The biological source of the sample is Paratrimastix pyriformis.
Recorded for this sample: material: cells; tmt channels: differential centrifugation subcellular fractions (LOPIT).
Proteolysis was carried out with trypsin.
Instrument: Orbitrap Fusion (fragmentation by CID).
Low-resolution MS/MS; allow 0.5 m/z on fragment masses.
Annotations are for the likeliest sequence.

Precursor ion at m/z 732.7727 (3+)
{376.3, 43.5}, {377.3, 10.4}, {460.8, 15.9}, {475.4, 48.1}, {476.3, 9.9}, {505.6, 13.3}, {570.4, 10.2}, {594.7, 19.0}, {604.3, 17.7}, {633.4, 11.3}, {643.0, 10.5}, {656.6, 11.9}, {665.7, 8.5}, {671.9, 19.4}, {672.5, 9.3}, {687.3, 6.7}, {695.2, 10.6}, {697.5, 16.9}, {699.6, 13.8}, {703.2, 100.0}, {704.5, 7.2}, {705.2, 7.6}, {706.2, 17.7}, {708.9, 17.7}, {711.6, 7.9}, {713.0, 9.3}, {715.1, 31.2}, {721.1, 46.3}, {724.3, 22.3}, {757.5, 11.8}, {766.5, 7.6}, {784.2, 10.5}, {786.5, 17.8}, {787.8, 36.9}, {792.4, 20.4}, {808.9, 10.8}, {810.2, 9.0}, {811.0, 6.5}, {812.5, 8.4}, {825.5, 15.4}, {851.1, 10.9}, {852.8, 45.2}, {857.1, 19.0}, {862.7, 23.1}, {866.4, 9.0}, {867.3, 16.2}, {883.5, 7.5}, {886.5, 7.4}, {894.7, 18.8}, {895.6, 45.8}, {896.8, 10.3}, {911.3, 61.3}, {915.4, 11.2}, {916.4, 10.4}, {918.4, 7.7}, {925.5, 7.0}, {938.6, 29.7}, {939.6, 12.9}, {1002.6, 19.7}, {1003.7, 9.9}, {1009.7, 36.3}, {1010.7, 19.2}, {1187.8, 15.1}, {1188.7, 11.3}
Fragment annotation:
  376.3 y1 +K[+229.1629]
  475.4 y2 +V
  604.3 y3 +E
  705.2 y4 +T
  792.4 y5 +S
  1187.8 y9
  594.7 y9++
  724.3 b5
  825.5 b6 +T
  938.6 b7 +I
  1009.7 b8 +A
  505.6 b8++
  703.2 b12++
  911.3 b16++
  687.3 y4-H2O
  1002.6 y7-NH3
  852.8 b15-H2O++
  377.3 y1 M+1
  476.3 y2 M+1
  939.6 b7 M+1
  1003.7 y7-NH3 M+1
  1010.7 b8 M+1
  1188.7 y9 M+1
Best hit: [+229.1629]-PGQVITIAPANLSTEVK[+229.1629] [very strong, 99%]
Modifications: a TMT 6/10/11-plex tag on the N-terminus and a TMT 6/10/11-plex tag on K17
Intensity explained: 50%
Precursor neutral mass: 2195.296 Da
Residues whose order the peaks leave open: P1-I5, P9-L12